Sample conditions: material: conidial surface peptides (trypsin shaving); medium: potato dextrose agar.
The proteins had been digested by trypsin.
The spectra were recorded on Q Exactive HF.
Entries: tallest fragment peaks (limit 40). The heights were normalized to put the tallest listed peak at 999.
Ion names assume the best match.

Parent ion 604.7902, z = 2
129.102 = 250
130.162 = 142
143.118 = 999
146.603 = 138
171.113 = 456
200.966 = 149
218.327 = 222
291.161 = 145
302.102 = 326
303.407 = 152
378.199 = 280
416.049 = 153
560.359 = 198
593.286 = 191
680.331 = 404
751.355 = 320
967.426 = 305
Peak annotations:
mz,ion
291.161,y3
378.199,y4
593.286,y6
680.331,y7
751.355,y8
967.426,y10
171.113,b2
129.102,y1-H2O
143.118,a2
Putative peptide: AVASEASSQSSGK
Certainty: firm
Modifications: none | Molecular formula: C47H81N15O22 | Observed mass: 1207.566 Da | Residues the ladder does not order: A1-V2, S4-E5, S8-Q9, S11-K13